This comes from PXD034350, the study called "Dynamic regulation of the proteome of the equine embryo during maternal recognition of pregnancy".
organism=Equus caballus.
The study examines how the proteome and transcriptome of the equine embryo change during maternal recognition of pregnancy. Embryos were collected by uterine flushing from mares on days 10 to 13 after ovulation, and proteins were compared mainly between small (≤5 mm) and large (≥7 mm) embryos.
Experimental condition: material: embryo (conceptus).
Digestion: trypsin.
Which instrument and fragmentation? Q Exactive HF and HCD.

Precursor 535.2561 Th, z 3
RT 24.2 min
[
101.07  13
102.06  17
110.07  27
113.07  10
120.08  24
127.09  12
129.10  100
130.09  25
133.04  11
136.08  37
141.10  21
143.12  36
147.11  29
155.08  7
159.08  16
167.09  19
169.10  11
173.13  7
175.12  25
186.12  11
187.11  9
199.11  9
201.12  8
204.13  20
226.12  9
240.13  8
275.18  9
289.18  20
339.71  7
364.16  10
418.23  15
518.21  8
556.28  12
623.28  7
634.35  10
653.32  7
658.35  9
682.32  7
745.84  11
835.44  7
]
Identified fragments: y1 +K (147.11) | y3 +GC[Carbamidomethyl] (364.16) | y11(2+) (745.84) | b4(2+) (289.18) | b6 +EE (835.44) | b6(2+) (418.23) | b8(2+) +FE (556.28) | y1-18 (129.10) | y1-17 (130.09) | immonium E (102.06) | immonium H (110.07) | immonium F (120.08) | immonium C(cam) (133.04)
Leading candidate: ILRH[Carbamidomethyl]EEFEEGC[Carbamidomethyl]K, doubtful